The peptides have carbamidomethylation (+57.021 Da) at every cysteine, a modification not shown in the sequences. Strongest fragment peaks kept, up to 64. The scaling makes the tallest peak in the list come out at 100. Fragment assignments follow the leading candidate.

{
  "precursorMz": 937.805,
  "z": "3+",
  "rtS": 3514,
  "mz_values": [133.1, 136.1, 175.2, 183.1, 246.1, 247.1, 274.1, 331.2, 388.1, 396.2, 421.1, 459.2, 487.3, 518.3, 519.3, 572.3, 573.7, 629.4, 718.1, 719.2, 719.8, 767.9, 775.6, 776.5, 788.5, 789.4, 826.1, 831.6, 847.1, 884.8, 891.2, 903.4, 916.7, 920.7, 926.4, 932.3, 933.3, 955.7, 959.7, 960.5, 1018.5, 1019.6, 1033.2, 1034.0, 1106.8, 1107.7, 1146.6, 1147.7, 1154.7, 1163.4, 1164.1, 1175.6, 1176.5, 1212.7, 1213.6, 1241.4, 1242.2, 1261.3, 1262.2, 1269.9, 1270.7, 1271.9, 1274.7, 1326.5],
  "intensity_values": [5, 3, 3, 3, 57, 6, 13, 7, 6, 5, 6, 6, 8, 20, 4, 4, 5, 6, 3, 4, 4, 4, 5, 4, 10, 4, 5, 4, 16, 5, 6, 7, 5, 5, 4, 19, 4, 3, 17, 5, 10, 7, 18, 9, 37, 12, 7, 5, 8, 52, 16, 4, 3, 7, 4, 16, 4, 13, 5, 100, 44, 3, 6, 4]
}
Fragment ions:
ion	m/z
y1	175.2
y4	518.3
y7	788.5
y8	903.4
y9	1018.5
y10	1146.6
y11	1274.7
y15^2+	891.2
y16^2+	959.7
y17^2+	1033.2
y18^2+	1106.8
y19^2+	1163.4
y20^2+	1212.7
y21^2+	1241.4
b3	331.2
b4	388.1
b5	487.3
a1	133.1
a2	246.1
y2 or b2	274.1
y22^3+ or b22^3+	847.1
y22^2+ or b22^2+	1269.9
imm(Y)	136.1
y4 M+1	519.3
y7 M+1	789.4
y9 M+1	1019.6
Candidate: CIGGVIFFHETLYQKDDNGVPFVR
Match confidence: near certain, 99%
Mods: only the fixed ones | Formula: C129H191N33O36S | Monoisotopic mass: 2810.3850 Da | Matched intensity: 64% | Protein: Fructose-bisphosphate aldolase C (Aldoc, P05063) | Organism: Mus musculus | Measured neutral mass: 2810.393 Da | Residues whose order the peaks leave open: C1-G3, E10-Y13, N18-V20, P21-V23

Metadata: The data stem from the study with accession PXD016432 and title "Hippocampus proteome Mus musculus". Source species: Mus musculus. The sample was digested using trypsin. Spectra were acquired by HCD fragmentation; the instrument was Orbitrap Fusion ETD. Fragment m/z values are accurate only to about 0.5.